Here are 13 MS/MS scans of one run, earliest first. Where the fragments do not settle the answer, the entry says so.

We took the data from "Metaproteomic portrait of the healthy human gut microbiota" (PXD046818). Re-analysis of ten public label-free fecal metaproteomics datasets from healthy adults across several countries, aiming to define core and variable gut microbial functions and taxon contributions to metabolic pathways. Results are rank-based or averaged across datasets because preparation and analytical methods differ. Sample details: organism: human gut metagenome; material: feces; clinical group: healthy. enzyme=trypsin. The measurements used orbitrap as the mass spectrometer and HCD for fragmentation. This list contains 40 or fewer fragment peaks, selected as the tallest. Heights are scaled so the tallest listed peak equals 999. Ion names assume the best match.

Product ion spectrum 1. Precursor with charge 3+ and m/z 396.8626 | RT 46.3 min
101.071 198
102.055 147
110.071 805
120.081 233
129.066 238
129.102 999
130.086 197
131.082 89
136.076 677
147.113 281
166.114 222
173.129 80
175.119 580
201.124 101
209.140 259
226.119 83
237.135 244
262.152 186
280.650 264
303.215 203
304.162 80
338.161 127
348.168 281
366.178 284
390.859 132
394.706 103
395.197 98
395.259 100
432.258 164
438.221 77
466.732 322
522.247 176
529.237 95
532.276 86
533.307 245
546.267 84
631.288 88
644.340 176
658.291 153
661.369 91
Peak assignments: none
Best match: no peptide assigned
Precursor neutral mass: 1187.566 Da

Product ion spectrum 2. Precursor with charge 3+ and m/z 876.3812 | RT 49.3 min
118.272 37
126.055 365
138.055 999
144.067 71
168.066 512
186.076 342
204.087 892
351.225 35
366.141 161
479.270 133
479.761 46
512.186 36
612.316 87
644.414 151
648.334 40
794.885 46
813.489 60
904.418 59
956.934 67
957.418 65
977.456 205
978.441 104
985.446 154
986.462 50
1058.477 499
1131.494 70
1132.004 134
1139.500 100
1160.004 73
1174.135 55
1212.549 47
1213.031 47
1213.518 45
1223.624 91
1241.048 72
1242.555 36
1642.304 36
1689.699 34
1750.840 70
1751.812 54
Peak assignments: none
Best match: unassigned
Precursor neutral mass: 2626.122 Da

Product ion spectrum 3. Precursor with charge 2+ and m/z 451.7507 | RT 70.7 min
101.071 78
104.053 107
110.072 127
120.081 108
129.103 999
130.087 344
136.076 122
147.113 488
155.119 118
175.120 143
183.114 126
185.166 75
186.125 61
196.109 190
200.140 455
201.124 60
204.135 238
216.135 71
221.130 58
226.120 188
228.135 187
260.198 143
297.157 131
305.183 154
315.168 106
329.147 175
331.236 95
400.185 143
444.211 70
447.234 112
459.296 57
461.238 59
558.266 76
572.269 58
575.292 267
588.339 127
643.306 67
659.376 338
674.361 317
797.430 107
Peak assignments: 101.07 is Q immonium; 129.10 is y1-H2O; 130.09 is y1-NH3; 147.11 is y1; 216.14 is a2; 226.12 is b2-H2O; 260.20 is y2; 329.15 is int. EAQ; 331.24 is y3; 400.19 is int. EAQA; 444.21 is b4; 459.30 is y4; 572.27 is b5; 643.31 is b6; 659.38 is y6
Best match: KDEAQALK
Confidence: probable, 90%
Could also be: n/a
Modifications: none | Chemical formula: C38H67N11O14 | Backbone bonds with an ion: 5 of 7 | Precursor neutral mass: 901.487 Da

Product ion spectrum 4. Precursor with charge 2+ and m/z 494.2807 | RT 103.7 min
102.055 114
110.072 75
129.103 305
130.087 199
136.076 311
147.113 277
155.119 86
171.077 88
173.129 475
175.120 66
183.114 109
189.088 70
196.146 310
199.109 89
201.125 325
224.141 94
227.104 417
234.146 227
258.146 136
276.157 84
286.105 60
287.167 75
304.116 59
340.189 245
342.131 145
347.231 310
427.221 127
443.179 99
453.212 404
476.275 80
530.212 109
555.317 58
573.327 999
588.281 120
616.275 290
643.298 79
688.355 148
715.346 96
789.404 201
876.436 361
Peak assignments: none
Best match: not identified
Precursor neutral mass: 986.547 Da

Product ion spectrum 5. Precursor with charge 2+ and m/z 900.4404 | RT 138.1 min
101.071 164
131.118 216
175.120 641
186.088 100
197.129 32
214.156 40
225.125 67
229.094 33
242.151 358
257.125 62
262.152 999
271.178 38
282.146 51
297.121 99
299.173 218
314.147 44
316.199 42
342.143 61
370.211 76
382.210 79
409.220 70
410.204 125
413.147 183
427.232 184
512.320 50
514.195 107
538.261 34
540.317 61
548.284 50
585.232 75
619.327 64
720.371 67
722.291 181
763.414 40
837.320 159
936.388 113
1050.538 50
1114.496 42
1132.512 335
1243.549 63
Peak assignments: none
Best match: no confident match
Precursor neutral mass: 1798.866 Da

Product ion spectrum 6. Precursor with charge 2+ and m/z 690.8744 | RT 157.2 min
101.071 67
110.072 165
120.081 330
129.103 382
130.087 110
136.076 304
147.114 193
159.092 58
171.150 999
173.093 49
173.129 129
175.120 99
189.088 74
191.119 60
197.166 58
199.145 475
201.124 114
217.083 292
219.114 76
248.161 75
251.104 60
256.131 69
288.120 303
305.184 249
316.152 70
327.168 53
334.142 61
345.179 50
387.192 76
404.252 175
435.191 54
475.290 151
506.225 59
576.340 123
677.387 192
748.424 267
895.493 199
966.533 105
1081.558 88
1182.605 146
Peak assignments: none
Best match: unknown
Precursor neutral mass: 1379.734 Da

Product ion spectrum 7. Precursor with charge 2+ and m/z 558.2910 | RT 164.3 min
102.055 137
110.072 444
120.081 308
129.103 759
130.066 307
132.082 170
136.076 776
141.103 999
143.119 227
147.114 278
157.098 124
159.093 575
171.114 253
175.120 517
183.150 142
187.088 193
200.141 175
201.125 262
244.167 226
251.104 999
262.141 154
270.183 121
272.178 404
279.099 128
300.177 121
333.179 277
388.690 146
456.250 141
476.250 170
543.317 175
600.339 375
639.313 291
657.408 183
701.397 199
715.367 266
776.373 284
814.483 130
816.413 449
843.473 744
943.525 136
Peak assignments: none
Best match: unidentified
Precursor neutral mass: 1114.567 Da

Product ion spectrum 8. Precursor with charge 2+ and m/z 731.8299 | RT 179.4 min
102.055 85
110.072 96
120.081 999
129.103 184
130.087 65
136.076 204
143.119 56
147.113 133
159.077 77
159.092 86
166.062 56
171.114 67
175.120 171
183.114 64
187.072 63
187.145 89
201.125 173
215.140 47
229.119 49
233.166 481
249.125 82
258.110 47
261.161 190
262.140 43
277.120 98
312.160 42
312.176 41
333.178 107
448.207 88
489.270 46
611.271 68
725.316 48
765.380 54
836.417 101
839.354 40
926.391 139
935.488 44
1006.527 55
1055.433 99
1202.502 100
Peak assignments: none
Best match: no peptide assigned
Precursor neutral mass: 1461.645 Da

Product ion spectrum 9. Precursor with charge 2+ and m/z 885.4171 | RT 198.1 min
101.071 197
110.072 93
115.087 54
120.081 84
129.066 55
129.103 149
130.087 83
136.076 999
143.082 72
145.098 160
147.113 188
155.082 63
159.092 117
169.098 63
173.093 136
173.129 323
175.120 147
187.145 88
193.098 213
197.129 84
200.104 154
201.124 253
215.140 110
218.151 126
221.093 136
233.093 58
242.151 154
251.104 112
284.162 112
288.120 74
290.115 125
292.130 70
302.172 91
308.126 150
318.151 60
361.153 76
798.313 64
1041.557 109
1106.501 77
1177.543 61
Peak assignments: none
Best match: unknown
Precursor neutral mass: 1768.820 Da

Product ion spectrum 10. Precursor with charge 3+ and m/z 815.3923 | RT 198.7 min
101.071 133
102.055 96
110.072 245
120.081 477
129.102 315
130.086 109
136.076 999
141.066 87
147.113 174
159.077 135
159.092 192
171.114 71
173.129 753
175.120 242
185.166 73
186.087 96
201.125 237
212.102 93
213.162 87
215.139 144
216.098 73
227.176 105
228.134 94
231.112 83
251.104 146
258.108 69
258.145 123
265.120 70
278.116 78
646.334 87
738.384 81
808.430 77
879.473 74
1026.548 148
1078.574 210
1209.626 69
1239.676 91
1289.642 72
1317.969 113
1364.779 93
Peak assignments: none
Best match: no confident match
Precursor neutral mass: 2443.155 Da

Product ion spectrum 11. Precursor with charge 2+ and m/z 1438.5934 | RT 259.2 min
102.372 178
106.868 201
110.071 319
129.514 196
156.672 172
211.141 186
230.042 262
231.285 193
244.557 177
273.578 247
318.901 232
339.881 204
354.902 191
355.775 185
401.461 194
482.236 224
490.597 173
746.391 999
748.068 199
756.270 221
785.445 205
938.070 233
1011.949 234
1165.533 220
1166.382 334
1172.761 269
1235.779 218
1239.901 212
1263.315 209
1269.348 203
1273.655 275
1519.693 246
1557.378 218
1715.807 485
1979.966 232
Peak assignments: none
Best match: no peptide assigned
Precursor neutral mass: 2875.172 Da

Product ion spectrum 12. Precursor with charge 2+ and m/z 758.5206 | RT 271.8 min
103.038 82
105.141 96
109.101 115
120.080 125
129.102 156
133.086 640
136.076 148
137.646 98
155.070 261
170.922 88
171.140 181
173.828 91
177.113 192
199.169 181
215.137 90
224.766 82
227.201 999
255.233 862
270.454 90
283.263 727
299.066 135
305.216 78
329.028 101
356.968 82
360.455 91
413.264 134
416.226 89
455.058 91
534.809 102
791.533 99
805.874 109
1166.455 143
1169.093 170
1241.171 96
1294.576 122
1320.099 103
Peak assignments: none
Best match: unidentified
Precursor neutral mass: 1515.027 Da

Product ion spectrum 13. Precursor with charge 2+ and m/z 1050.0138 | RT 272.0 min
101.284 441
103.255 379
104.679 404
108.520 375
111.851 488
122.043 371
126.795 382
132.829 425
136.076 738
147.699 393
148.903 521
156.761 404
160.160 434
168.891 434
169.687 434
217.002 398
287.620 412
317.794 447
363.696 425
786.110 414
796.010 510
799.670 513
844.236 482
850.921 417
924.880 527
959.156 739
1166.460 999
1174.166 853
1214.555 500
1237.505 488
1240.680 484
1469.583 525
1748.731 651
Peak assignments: none
Best match: no reliable match
Precursor neutral mass: 2098.013 Da